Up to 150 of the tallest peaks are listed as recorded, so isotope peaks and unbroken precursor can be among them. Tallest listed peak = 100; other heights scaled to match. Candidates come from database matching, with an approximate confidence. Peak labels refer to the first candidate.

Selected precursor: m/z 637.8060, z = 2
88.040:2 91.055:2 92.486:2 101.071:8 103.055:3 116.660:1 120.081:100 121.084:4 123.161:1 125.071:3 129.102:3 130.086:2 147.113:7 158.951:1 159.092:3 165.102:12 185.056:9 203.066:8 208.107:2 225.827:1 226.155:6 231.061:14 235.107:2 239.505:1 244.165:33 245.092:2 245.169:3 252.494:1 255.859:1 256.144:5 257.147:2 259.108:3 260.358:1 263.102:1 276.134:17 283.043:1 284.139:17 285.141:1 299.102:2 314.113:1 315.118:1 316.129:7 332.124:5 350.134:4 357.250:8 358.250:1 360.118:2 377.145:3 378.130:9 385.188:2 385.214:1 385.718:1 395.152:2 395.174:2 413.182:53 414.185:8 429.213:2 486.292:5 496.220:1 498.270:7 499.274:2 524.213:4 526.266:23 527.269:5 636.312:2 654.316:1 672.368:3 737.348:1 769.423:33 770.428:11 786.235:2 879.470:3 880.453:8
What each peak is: 147.113 -> y1+, 244.165 -> y2+, 357.250 -> y3+, 486.292 -> y4+, 672.368 -> y5+, 769.423 -> y6+, 385.214 -> y6++, 231.061 -> b2+, 378.130 -> b3+, 129.102 -> y1-H2O+, 130.086 -> y1-NH3+, 226.155 -> y2-H2O+, 879.470 -> y7-H2O+, 880.453 -> y7-NH3+, 360.118 -> b3-H2O+, 88.040 -> a1+, 203.066 -> a2+, 350.134 -> a3+, 235.107 -> internal-DF-CO, 256.144 -> internal-PW-CO, 263.102 -> internal-DF, 276.134 -> internal-FQ, 284.139 -> internal-PW, 316.129 -> internal-WE, 395.174 -> internal-PWE-H2O, 413.182 -> internal-PWE, 429.213 -> internal-WEI, 526.266 -> internal-PWEI, 101.071 -> Q immonium, 120.081 -> F immonium, 159.092 -> W immonium, 121.084 -> F immonium M+1, 245.169 -> y2+ M+1, 257.147 -> internal-PW-CO M+1, 285.141 -> internal-PW M+1, 358.250 -> y3+ M+1, 414.185 -> internal-PWE M+1, 527.269 -> internal-PWEI M+1, 770.428 -> y6+ M+1
Top hit: DDFQPWEIPK - 0.99
Modifications: none; Theoretical neutral mass: 1273.5979 Da; Explained intensity: 83%; Cleavages seen: 8 of 9; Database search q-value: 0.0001; Source protein: Ependymin-2-like (LOC115590600, A0A671U283); Position in protein: 104-113; Species: Sparus aurata; Precursor neutral mass: 1273.597 Da; Order not fixed by the main ion series: none

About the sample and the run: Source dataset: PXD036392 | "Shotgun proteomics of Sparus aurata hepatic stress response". Sample source (organism): Sparus aurata. enzyme=trypsin. Recorded on Q Exactive.